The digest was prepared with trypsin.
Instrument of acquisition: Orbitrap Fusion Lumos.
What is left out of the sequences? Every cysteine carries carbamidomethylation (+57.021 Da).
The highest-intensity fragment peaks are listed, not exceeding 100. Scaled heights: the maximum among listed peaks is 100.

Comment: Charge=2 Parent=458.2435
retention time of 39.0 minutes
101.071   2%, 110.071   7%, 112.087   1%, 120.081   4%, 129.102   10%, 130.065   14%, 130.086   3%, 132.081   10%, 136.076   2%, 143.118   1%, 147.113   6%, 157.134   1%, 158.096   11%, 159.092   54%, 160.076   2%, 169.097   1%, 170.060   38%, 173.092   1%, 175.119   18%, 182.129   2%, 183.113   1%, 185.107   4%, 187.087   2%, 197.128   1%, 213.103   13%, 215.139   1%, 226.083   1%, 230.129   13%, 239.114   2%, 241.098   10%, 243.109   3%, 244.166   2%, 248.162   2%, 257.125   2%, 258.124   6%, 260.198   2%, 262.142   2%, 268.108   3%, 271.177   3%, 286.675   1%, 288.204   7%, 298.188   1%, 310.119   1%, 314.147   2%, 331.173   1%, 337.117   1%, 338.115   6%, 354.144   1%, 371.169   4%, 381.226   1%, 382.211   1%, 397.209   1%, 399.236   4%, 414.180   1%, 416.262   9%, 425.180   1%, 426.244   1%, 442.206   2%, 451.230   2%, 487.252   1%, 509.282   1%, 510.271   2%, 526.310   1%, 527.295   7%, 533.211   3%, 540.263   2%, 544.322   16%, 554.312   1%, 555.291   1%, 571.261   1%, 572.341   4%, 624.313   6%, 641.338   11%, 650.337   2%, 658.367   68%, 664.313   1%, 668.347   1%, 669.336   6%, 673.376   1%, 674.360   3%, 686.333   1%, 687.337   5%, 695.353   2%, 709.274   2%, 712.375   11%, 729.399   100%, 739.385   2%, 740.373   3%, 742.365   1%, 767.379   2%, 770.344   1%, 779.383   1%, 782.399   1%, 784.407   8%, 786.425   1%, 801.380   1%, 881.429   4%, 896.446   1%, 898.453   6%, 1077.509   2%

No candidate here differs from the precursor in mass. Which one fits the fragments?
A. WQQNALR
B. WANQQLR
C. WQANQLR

B, that is, WANQQLR.

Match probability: 99%
Labelled peaks: Imm-Q (101.071) | Imm-R-17 (112.087) | Imm-W (159.092) | y1 (175.119) | a2 (230.129) | NQ internal (243.109) | QQ internal (257.125) | b2 (258.124) | y2-17 (271.177) | y2 (288.204) | ANQ internal (314.147) | NQQ internal (371.169) | y3-17 (399.236) | y3 (416.262) | ANQQ internal (442.206) | y4-18 (526.310) | y4-17 (527.295) | y4 (544.322) | y5-17 (641.338) | y5 (658.367) | y6-17 (712.375) | y6 (729.399)